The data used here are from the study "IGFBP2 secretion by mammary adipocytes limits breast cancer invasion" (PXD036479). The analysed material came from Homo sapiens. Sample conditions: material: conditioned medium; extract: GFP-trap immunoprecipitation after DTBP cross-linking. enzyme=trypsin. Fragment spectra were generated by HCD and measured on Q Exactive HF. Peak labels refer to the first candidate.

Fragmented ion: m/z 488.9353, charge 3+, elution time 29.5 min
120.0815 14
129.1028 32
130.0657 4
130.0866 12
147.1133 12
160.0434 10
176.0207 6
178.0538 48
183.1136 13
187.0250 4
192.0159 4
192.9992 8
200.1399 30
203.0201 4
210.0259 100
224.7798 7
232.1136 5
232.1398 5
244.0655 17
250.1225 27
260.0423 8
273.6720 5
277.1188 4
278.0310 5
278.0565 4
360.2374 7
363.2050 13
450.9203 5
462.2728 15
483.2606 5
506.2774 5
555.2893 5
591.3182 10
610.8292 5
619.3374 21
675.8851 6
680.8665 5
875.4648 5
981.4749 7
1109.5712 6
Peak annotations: 147.1133 y1; 250.1225 y2; 363.2050 y3; 462.2728 y4; 591.3182 y5; 981.4749 y8; 1109.5712 y9; 555.2893 y9^2; 619.3374 y10^2; 675.8851 y11^2; 450.9203 y11^3; 129.1028 y1-H2O; 130.0866 y1-NH3; 232.1136 y2-H2O; 610.8292 y10-NH3^2; 200.1399 a2; 483.2606 prec-NH3^3; 120.0815 imm(F)
Ranking:
1. NLKKENFEVLCK [0.99]
Mods: none; Monoisotopic mass: 1463.7806 Da; Mass error: +2.3 ppm; Matched intensity: 45%; Neutral mass: 1463.784 Da; Stretches of unproven order: E5-F7